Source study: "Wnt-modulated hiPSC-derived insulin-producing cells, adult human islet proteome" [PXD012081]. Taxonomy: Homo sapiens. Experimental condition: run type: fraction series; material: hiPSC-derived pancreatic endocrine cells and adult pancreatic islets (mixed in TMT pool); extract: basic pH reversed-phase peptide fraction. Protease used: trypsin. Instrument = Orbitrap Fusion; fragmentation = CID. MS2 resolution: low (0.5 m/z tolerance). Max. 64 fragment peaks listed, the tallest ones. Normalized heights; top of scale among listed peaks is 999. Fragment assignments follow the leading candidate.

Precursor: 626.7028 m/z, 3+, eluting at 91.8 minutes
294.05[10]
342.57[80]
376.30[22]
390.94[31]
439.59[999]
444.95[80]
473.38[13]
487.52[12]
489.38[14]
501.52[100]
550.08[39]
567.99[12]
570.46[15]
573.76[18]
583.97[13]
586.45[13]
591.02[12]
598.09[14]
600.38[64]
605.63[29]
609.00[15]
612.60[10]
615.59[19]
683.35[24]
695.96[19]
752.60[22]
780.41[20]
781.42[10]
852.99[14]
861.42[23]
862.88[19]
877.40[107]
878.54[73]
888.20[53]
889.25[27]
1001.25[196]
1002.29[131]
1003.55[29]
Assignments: 376.30 -> y1 +K[+229.1629], 683.35 -> y4 +PPI, 342.57 -> y4(2+), 780.41 -> y5 +P, 390.94 -> y5(2+), 877.40 -> y6 +P, 439.59 -> y6(2+), 888.20 -> b8, 444.95 -> b8(2+), 1001.25 -> b9 +L, 501.52 -> b9(2+), 781.42 -> y5+i, 878.54 -> y6+i, 889.25 -> b8+i, 1002.29 -> b9+i
Sequence: [+229.1629]-SGPVM[+15.9949]GGGLPPPPIK[+229.1629]
How sure: 99%
Modifications: a TMT 6/10/11-plex tag on the N-terminus, oxidation on M5 and a TMT 6/10/11-plex tag on K15 | Monoisotopic mass: 1877.0850 Da | Explained intensity: 81% | Protein match: YTH domain-containing family protein 1 (YTHDF1, Q9BYJ9) | Location: 252-266 | Order not fixed by the main ion series: S1-G8, P12-I14